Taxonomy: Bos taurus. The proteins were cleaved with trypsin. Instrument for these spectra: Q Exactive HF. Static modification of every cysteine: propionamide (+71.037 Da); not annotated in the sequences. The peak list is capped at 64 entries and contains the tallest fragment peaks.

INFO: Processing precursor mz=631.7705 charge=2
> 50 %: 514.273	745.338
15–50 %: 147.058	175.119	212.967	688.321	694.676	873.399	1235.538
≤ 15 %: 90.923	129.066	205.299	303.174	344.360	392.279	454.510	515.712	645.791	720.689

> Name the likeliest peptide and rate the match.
{"GASCQGCPNQR": "very strong, 99%"}

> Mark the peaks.
- 129.066: b2
- 175.119: y1
- 303.174: y2
- 514.273: y4
- 515.712: y8-NH3(2+)
- 688.321: y5
- 745.338: y6
- 873.399: y7

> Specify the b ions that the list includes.
b2.

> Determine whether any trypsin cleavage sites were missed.
None were missed.